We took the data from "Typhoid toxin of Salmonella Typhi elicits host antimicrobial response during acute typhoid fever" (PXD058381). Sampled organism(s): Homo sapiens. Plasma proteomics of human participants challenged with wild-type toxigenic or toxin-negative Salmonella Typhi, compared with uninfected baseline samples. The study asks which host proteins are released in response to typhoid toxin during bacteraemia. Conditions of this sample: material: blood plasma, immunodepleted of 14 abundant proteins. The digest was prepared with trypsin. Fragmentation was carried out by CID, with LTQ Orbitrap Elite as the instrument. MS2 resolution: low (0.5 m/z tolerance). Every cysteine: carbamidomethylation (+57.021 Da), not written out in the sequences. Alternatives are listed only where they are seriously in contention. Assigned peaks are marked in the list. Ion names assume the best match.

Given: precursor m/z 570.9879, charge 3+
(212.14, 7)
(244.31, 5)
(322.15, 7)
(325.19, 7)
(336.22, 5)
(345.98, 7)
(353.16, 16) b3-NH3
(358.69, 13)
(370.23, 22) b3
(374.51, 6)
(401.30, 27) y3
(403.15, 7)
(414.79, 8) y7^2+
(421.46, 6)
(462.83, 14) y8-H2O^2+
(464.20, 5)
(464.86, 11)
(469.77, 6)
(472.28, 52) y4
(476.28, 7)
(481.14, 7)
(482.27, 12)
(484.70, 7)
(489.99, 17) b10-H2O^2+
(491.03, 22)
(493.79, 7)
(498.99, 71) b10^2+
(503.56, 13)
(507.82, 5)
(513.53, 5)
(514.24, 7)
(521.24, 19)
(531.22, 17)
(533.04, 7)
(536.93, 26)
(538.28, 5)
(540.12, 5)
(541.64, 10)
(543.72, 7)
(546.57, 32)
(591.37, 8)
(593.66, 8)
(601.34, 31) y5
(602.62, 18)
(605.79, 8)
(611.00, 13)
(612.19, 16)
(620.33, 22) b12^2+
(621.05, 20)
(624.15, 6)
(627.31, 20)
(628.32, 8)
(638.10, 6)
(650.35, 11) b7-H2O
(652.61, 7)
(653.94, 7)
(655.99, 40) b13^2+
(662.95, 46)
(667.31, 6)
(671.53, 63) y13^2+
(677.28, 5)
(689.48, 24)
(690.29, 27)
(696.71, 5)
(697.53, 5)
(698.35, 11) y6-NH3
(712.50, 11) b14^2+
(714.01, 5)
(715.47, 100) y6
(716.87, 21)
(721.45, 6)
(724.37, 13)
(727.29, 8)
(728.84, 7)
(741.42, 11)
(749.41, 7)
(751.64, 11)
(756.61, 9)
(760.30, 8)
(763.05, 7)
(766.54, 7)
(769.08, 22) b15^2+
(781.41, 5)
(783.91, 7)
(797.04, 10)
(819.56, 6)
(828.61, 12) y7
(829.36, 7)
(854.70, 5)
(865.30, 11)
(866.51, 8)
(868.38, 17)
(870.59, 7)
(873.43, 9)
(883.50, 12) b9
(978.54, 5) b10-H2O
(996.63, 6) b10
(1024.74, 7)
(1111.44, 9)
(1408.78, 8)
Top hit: KIQPSGGTNINEALLR
Probability correct: 99%
Modified residues: none
Explained intensity: 42%
Protein: Inter-alpha-trypsin inhibitor heavy chain H2 (ITIH2, P19823)
Residues: 379-394
Protein's organism: Homo sapiens
Neutral mass: 1709.942 Da
Peptide ends: one end was not made by the enzyme